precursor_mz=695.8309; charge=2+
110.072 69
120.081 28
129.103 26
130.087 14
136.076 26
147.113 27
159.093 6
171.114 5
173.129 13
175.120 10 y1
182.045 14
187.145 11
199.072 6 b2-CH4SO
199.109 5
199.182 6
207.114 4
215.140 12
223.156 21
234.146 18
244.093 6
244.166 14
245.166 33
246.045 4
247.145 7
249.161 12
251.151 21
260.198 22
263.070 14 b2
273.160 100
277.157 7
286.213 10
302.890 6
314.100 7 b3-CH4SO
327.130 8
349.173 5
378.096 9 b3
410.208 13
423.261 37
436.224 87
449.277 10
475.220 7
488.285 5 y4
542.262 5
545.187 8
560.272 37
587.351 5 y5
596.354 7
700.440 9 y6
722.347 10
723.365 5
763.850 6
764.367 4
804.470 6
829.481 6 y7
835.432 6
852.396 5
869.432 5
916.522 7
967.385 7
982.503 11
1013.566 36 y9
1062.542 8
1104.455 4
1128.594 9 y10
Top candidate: DM[+15.9949]DPSELVEALR
Estimated confidence: 90%
Elemental formula: C57H95N15O23S
Theoretical neutral mass: 1389.6446 Da
Precursor mass error: +1.9 ppm
Share of listed intensity explained: 12%
Backbone bonds with an ion: 7 of 11
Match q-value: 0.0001
Source protein: Potassium-transporting ATPase alpha chain 1 (ATP4A, P20648)
Protein's organism: Homo sapiens
Precursor neutral mass: 1389.647 Da
Residues whose order the peaks leave open: D1-M2, P4-S5, E9-L11

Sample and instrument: The material is from Homo sapiens. Digestion of the proteins employed trypsin. Spectra were recorded on Orbitrap Fusion Lumos using HCD fragmentation.